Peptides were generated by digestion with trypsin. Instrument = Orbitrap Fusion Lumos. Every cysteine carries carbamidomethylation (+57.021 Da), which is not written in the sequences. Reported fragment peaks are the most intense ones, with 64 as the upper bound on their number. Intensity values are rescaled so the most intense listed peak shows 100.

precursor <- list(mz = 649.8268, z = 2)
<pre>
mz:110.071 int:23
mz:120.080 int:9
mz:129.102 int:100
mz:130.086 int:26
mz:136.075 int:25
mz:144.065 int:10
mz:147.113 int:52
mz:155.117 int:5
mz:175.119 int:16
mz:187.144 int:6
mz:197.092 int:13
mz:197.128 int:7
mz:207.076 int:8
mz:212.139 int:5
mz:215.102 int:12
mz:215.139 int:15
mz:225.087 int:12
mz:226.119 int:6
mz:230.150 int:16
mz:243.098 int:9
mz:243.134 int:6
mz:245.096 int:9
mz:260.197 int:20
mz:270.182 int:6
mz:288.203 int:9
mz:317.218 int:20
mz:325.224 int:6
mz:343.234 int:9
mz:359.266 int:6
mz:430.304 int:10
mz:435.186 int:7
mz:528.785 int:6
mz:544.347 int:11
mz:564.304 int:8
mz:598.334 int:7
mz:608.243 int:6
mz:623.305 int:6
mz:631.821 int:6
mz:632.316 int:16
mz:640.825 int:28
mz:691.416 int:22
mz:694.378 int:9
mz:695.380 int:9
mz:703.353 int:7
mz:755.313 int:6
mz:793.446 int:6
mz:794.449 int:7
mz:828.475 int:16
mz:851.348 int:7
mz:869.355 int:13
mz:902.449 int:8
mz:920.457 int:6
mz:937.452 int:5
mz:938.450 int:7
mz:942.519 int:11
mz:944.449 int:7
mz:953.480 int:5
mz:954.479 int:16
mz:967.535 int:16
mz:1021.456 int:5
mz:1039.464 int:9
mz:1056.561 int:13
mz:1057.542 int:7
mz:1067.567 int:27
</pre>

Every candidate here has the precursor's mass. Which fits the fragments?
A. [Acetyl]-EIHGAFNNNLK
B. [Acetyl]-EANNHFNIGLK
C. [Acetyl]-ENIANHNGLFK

B, [Acetyl]-EANNHFNIGLK. The number of matched b and y ions is 4 for A, 17 for B and 2 for C.

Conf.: 85%
Explained peaks: y1-H2O 129.102 | y1 147.113 | prec-H2O 2+ 640.825 | y1-NH3 130.086 | immonium H 110.071 | y6 691.416 | y3 317.218 | y2 260.197 | y7 828.475 | y9 1056.561 | b7 869.355 | b2-H2O 225.087 | a2 215.102 | y8 942.519 | y5 544.347 | y4 430.304 | a1 144.065 | immonium F 120.080 | b2 243.098 | b9 1039.464 | y10 2+ 564.304 | b7 2+ 435.186 | b7-H2O 851.348 | b5 608.243 | b6 755.313 | y9 2+ 528.785 | b9-H2O 1021.456